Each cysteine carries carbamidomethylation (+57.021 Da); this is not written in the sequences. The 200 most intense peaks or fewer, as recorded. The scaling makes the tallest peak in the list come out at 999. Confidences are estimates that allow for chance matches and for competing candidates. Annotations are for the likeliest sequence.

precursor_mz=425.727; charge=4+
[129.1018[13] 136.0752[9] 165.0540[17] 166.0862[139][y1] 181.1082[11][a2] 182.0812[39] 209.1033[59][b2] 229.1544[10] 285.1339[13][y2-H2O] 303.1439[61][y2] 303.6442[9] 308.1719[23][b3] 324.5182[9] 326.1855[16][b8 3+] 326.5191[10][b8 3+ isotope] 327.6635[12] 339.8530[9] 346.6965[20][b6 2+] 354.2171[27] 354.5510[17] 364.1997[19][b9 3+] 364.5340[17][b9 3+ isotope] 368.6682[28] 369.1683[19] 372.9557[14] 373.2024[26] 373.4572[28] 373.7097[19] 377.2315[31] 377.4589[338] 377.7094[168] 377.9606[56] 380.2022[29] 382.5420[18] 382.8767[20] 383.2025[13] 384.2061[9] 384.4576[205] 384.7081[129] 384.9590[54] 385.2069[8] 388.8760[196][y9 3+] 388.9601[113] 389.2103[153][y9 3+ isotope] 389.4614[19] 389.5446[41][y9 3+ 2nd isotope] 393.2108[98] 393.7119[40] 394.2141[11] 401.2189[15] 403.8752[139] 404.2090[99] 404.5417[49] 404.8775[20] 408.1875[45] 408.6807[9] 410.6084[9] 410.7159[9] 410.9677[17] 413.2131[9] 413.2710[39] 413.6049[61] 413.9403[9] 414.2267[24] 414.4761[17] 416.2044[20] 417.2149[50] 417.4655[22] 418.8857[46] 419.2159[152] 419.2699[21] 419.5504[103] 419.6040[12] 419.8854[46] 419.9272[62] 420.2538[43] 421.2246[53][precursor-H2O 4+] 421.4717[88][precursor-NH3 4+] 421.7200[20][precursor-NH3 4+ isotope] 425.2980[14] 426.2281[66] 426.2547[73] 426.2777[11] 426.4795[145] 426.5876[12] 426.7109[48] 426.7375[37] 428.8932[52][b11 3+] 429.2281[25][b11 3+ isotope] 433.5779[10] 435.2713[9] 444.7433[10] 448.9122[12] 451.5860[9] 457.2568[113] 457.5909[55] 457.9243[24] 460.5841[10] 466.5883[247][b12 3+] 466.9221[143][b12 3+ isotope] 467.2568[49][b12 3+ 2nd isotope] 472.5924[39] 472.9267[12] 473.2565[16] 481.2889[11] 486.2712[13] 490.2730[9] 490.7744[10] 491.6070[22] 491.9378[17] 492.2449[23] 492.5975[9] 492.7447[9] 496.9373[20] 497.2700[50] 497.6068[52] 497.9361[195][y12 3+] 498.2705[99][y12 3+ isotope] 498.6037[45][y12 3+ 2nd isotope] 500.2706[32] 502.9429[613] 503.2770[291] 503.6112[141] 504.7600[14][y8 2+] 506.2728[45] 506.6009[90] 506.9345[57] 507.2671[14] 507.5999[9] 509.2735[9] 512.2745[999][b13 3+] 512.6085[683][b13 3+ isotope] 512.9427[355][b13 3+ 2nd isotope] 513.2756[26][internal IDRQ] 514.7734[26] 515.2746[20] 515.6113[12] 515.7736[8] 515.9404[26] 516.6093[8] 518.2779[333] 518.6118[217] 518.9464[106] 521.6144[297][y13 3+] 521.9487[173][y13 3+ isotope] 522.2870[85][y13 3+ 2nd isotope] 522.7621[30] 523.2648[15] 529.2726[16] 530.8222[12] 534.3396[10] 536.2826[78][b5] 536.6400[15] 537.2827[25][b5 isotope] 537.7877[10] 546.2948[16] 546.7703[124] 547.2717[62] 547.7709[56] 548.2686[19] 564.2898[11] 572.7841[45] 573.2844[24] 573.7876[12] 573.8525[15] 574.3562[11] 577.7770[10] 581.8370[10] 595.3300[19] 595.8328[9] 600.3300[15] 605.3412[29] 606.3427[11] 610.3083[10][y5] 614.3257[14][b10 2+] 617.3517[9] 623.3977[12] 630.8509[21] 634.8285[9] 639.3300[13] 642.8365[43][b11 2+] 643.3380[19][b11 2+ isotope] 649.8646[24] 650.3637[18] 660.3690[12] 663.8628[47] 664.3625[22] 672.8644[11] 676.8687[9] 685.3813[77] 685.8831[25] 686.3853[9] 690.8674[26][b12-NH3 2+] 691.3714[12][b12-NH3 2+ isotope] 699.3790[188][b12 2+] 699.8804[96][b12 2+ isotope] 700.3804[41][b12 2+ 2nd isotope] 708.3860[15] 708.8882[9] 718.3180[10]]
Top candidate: HAVIDRQRNHGIHF (confidence 0.99)
PTMs: none
Bonds covered: 11 of 13
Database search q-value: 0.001
Observed mass: 1698.879 Da
Residues whose order the peaks leave open: I4-D5, Q7-R8

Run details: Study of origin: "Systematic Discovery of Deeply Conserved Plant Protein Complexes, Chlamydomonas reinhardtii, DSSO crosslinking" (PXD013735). The sample comes from Chlamydomonas reinhardtii. Conditions of this sample: run type: fraction series; strain: UTEX 90; material: whole-cell native extract; treatment: DSSO crosslinking (0.5 mM, 1 hour); extract: size exclusion chromatography fraction of native extract; fraction: SEC fraction 15. The protease here was chymotrypsin. The mass spectrometer used was Orbitrap Fusion Lumos, with CID as the fragmentation method.